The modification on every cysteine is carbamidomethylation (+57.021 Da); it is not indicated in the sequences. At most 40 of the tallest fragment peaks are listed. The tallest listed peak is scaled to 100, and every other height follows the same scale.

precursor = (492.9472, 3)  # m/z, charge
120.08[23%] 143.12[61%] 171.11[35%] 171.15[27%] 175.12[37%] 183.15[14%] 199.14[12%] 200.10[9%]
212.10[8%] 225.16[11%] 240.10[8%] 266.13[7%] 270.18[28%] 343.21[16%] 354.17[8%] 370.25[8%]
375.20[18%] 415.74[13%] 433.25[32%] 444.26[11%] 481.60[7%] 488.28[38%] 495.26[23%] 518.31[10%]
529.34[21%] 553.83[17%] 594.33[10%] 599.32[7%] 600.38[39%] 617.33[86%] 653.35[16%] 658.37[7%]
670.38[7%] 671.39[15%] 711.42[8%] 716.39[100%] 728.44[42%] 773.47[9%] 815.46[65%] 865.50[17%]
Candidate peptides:
#1 QELAAVHQAGALLR (99%)
Theoretical neutral mass: 1475.8209 Da | Precursor mass error: -0.7 ppm | Cleavages seen: 7 of 13 | Taxon: Mycobacterium tuberculosis | Observed mass: 1475.820 Da
Fragment annotation: y1 = 175.12; y5 = 529.34; y6 = 600.38; y7 = 728.44; y8 = 865.50; y8++ = 433.25; y10++ = 518.31; y11++ = 553.83; b7++ = 375.20; y7-NH3 = 711.42; b2-H2O = 240.10; b3-NH3 = 354.17; b5-H2O = 495.26; b6-H2O = 594.33; internal AGA = 200.10
Likely also present: GIVVELAER [z=2] - b2 = 171.11; b3 = 270.18; y4 = 488.28; y5 = 617.33; y6 = 716.39; y7 = 815.46

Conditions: The sample is from Mycobacterium tuberculosis TBR27. Sample details: material: inner membrane domain fraction; medium: Middlebrook 7H9 with OADC. For digestion, trypsin was used. Instrument used: Q Exactive.